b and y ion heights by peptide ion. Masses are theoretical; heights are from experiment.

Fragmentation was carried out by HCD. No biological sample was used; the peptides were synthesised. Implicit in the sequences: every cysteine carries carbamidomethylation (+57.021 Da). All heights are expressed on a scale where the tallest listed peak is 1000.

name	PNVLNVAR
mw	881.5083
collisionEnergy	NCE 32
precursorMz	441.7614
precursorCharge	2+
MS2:
[785.463:858] y7
[671.420:722] y6
[572.352:864] y5
[538.298:46] b5
[459.267:674] y4
[345.224:140] y3
[311.171:366] b3
[246.156:140] y2
[212.103:1000] b2
[175.119:539] y1

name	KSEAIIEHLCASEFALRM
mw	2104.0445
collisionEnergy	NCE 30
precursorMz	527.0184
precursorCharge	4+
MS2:
[808.393:117] b14^2
[766.392:135] y6
[734.859:587] b13^2
[670.337:258] b12^2
[642.382:87] b6
[637.349:556] y5
[626.821:286] b11^2
[591.303:305] b10^2
[529.298:100] b5
[511.287:116] b9^2
[490.281:1000] y4
[454.745:96] b8^2
[419.243:598] y3
[416.214:54] b4
[319.178:269] y5^2
[306.159:146] y2
[245.644:81] y4^2
[150.058:173] y1

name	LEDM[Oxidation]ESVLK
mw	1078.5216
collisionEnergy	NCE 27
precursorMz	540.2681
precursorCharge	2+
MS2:
[966.445:373] y8
[933.423:15] b8
[837.402:1000] y7
[820.339:36] b7
[722.375:101] y6
[721.271:12] b6
[634.239:15] b5
[575.340:72] y5
[505.196:20] b4
[483.726:43] y8^2
[446.297:78] y4
[419.205:52] y7^2
[361.691:10] y6^2
[359.265:30] y3
[358.161:60] b3
[260.197:101] y2
[243.134:447] b2
[147.113:127] y1

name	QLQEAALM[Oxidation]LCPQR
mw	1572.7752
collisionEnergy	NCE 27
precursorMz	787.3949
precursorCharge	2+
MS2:
[1445.724:14] y12
[1332.640:485] y11
[1204.581:516] y10
[1174.559:73] b10
[1075.539:594] y9
[1014.529:67] b9
[1004.502:845] y8
[933.464:719] y7
[901.445:67] b8
[820.380:625] y6
[754.409:63] b7
[723.366:34] y12^2
[673.345:437] y5
[666.824:155] y11^2
[641.325:117] b6
[602.794:8] y10^2
[570.288:101] b5
[560.261:667] y4
[538.273:10] y9^2
[502.754:11] y8^2
[499.251:115] b4
[467.236:35] y7^2
[410.694:12] y6^2
[400.230:1000] y3
[370.208:205] b3
[303.178:22] y2
[242.150:295] b2
[175.119:117] y1

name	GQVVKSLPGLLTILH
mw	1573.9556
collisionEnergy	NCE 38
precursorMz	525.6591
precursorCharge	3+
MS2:
[1191.746:9] y11
[1063.651:21] y10
[979.594:31] b10
[976.619:10] y9
[866.509:81] b9
[863.535:116] y8
[766.482:83] y7
[759.474:6] y14^2
[712.435:87] b7
[710.450:11] b14^2
[709.461:43] y6
[645.911:5] y12^2
[599.351:94] b6
[596.377:236] y5
[512.319:16] b5
[490.300:4] b10^2
[483.293:365] y4
[433.758:4] b9^2
[432.271:114] y8^2
[384.224:101] b4
[382.245:142] y3
[298.692:18] y5^2
[285.156:271] b3
[269.161:514] y2
[242.150:4] y4^2
[186.087:562] b2
[156.077:1000] y1

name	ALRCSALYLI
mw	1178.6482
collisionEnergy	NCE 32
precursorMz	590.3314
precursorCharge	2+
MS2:
[1048.561:157] b9
[935.477:1000] b8
[772.413:673] b7
[659.329:147] b6
[588.292:22] b5
[468.242:47] b8^2
[386.710:64] b7^2
[341.230:17] b3
[330.168:32] b6^2
[245.186:236] y2
[185.128:38] b2
[132.102:129] y1

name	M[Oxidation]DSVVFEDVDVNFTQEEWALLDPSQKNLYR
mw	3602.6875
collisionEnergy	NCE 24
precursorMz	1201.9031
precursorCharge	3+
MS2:
[1671.320:36] y28^2
[1627.804:89] y27^2
[1578.270:596] y26^2
[1528.735:1000] y25^2
[1455.201:439] y24^2
[1390.680:389] y23^2
[1333.167:186] y22^2
[1283.632:336] y21^2
[1252.540:48] b11
[1233.659:42] y10
[1226.119:190] y20^2
[1176.585:288] y19^2
[1153.472:65] b10
[1120.575:92] y9
[1119.563:73] y18^2
[1046.029:74] y17^2
[1038.445:99] b9
[1005.548:205] y8
[995.505:52] y16^2
[939.376:51] b8
[824.349:80] b7
[709.394:35] y12^2
[695.307:103] b6
[617.333:27] y10^2
[548.238:335] b5
[503.277:80] y8^2
[449.170:288] b4
[350.102:109] b3
[263.070:204] b2
[175.119:40] y1